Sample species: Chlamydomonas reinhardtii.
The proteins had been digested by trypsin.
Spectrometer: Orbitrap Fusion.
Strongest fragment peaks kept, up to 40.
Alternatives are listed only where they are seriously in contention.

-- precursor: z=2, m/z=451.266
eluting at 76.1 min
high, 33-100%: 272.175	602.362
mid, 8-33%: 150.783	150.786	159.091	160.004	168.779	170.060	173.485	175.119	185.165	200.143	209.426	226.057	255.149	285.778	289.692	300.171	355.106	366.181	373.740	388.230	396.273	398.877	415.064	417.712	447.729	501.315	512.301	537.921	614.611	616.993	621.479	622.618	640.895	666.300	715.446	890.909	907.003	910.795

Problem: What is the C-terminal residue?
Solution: R, arginine.

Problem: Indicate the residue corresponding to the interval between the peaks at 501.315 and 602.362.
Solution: Observed 101.047, residue mass 101.048, matched to threonine (T).

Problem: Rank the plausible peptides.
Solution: WLTIAAAR, confident, 99%

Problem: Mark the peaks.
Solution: 159.091 = imm. W; 175.119 = y1; 272.175 = a2; 300.171 = b2; 388.230 = y4; 501.315 = y5; 602.362 = y6; 715.446 = y7

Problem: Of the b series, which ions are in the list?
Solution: b2.

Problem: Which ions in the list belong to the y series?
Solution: y1, y4, y5, y6 and y7.

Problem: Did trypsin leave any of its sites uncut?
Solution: No missed sites.